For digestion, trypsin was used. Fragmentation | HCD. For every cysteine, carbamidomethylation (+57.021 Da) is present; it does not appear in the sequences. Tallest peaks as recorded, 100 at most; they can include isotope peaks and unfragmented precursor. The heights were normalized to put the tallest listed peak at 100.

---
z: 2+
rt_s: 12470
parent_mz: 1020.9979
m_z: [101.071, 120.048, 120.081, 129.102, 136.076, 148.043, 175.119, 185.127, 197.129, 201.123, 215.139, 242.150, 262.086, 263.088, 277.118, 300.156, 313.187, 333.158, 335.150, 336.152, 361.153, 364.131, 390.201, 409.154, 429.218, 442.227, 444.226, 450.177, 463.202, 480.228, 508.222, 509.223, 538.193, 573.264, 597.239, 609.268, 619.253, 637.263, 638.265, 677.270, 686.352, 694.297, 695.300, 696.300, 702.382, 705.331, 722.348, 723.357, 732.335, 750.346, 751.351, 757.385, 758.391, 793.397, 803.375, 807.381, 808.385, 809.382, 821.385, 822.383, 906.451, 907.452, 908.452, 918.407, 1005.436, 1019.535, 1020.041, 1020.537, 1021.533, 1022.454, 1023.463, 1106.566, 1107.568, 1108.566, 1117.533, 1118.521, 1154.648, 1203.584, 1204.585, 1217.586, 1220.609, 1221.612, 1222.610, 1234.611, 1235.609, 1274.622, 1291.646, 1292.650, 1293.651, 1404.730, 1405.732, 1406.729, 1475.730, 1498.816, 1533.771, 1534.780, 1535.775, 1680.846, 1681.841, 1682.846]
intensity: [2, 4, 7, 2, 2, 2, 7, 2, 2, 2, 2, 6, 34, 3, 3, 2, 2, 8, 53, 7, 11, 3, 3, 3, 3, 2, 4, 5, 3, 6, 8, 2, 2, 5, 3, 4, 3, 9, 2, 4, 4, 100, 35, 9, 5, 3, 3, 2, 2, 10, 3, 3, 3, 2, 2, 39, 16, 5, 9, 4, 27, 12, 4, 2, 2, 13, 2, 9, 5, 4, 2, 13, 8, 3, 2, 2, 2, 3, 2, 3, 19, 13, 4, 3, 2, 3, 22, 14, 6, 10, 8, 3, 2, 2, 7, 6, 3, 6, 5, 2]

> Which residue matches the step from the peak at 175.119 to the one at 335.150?
A difference of 160.031 is observed; it matches cysteine (C) with carbamidomethylation, residue mass 160.031.

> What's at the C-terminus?
Arginine, R.

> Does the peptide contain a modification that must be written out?
Yes. On the peptide: oxidation on M3.

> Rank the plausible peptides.
#1 GGM[Oxidation]VFELANSIVLPFDCR, 99%

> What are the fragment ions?
120.081 immonium F, 175.119 y1, 185.127 int. LA, 201.123 int. SI, 262.086 b3, 263.088 b3 M+1, 277.118 int. FE, 333.158 a4, 335.150 y2, 336.152 y2 M+1, 361.153 b4, 390.201 int. FEL, 444.226 b5-64, 450.177 y3, 480.228 a5, 508.222 b5, 509.223 b5 M+1, 573.264 b6-64, 597.239 y4, 609.268 a6, 619.253 b6-18, 637.263 b6, 638.265 b6 M+1, 677.270 y5-17, 686.352 b7-64, 694.297 y5, 695.300 y5 M+1, 696.300 y5 M+2, 732.335 b7-18, 750.346 b7, 751.351 b7 M+1, 757.385 b8-64, 758.391 b8-64 M+1, 793.397 a8, 803.375 b8-18, 807.381 y6, 808.385 y6 M+1, 809.382 y6 M+2, 821.385 b8, 822.383 b8 M+1, 906.451 y7, 907.452 y7 M+1, 908.452 y7 M+2, 918.407 b9-17, 1005.436 b10-17, 1106.566 y9, 1107.568 y9 M+1, 1108.566 y9 M+2, 1117.533 b11-18, 1118.521 b11-17, 1203.584 y10-17, 1204.585 y10-17 M+1, 1217.586 b12-17, 1220.609 y10, 1221.612 y10 M+1, 1222.610 y10 M+2, 1234.611 b12, 1235.609 b12 M+1, 1274.622 y11-17, 1291.646 y11, 1292.650 y11 M+1, 1293.651 y11 M+2, 1404.730 y12, 1405.732 y12 M+1, 1406.729 y12 M+2, 1533.771 y13, 1534.780 y13 M+1, 1535.775 y13 M+2, 1680.846 y14, 1681.841 y14 M+1, 1682.846 y14 M+2

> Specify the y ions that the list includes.
y1, y2, y3, y4, y5, y6, y7, y9, y10, y11, y12, y13 and y14.

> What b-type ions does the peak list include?
b3, b4, b5, b6, b7, b8 and b12.

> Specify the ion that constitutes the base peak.
m/z: 694.297 | Ion: y5 | Description: the last 5 residues (PFDCR), charge 1+

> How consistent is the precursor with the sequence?
That is an error of +0.2 ppm, since the calculated m/z is 1020.9977.